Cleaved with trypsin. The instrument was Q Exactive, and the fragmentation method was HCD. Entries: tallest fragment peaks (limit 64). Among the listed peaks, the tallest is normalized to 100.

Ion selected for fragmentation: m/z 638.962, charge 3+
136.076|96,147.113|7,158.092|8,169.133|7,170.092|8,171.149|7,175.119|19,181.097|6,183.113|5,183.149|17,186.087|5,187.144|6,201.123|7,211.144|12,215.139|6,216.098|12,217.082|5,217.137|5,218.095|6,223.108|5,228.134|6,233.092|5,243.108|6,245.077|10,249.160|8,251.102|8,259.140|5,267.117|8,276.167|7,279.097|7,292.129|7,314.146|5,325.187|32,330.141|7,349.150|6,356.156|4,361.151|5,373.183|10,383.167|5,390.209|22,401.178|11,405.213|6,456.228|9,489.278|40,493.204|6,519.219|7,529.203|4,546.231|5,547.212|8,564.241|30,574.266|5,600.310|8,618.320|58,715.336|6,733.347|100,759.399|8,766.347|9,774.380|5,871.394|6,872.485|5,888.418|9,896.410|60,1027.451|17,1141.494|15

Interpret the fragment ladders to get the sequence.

The precursor m/z of 638.962 at charge 3+ translates to a neutral mass of 1913.864 Da.

y series (read from the C-terminus; start 19.018, water plus a proton):
y1 175.119: +156.101 = R
y2 276.167: +101.048 = T
y3 390.209: +114.042 = N
y4 489.278: +99.069 = V
y5 618.320: +129.042 = E
y6 733.347: +115.027 = D
y7 896.410: +163.063 = Y
y8 1027.451: +131.041 = M
y9 1141.494: +114.043 = N
Subtract the last y ion from the whole peptide (MH+): 773.38 = an open gap

b-ion ladder, read starting at the N-terminus, from a single proton (1.007):
b2 251.102: +250.095 = possibly S + Y
b4 493.204: +242.102 = possibly N + Q
b5 564.241: +71.037 = A
b7 774.380: +210.139 = possibly L/I + P
b8 888.418: +114.038 = N

These singly charged ions give only part of the sequence: {250.095}{242.102}A{210.139}NMYDEVNTR.

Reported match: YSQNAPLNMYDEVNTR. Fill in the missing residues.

YS weighs 250.095, for the gap of 250.095.
QN weighs 242.102, for the gap of 242.102.
PL weighs 210.137, for the gap of 210.139.
The whole peptide comes to 1913.858 Da, against 1913.864 measured.

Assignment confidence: 99%
Identified fragments:
y6: 733.347
imm(Y): 136.076
y7: 896.410
y5: 618.320
y4: 489.278
int. PLN: 325.187
b5: 564.241
y3: 390.209
y1: 175.119
int. PL-28: 183.149
y8: 1027.451
y9: 1141.494
int. PL: 211.144
int. SQ: 216.098
int. SQNA: 401.178
int. DE: 245.077
y3-17: 373.183
int. PLNM: 456.228
b8: 888.418
b5-17: 547.212
y1-17: 158.092
y5-18: 600.310
b2: 251.102
int. SQN: 330.141
y2: 276.167
int. YD: 279.097
b8-17: 871.394
int. LN: 228.134
int. QN: 243.108
b4: 493.204
y6-18: 715.336
int. DE-28: 217.082
a2: 223.108
int. QNA: 314.146
b3-18: 361.151
b2-18: 233.092
int. NA: 186.087
b7: 774.380
b5-18: 546.231
y2-17: 259.140